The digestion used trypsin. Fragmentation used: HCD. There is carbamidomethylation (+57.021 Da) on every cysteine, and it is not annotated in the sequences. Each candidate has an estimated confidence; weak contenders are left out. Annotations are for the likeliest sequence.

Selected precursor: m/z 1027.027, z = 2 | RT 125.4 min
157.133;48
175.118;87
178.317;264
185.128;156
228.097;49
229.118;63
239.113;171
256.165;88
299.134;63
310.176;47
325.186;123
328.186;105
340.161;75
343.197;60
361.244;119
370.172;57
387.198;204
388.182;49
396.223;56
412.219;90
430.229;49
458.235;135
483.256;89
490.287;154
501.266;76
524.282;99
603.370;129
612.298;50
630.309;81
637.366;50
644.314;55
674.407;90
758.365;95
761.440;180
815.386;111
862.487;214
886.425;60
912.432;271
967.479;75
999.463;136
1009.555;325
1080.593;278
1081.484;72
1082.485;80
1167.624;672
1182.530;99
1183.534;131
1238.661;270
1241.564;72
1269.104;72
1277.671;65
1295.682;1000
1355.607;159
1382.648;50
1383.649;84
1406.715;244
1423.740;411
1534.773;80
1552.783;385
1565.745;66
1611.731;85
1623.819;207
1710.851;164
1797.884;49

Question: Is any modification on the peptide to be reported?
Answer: No, none.

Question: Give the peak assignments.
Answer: y3 (361.24) | y4 (490.29) | y5 (603.37) | y6 (674.41) | y7 (761.44) | y8 (862.49) | y9 (1009.56) | y10 (1080.59) | y11 (1167.62) | y12 (1238.66) | y13 (1295.68) | y14 (1423.74) | y15 (1552.78) | y16 (1623.82) | y17 (1710.85) | y18 (1797.88) | b2 (185.13) | b3 (256.17) | b4 (343.20) | b5 (430.23) | b6 (501.27) | b7 (630.31) | b8 (758.37) | b9 (815.39) | b10 (886.43) | y13-18 (1277.67) | y14-17 (1406.72) | y15-18 (1534.77) | b4-18 (325.19) | b5-18 (412.22) | b6-18 (483.26) | b7-18 (612.30) | a2 (157.13)

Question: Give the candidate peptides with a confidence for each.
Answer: LAASSAEQGASAFTSALETLK
ID confidence: firm

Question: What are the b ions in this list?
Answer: b2, b3, b4, b5, b6, b7, b8, b9 and b10.

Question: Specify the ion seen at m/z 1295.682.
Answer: That's y13 at m/z 1295.682, in other words the last 13 residues (GASAFTSALETLK), charge 1+.

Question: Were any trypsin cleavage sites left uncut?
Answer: None present.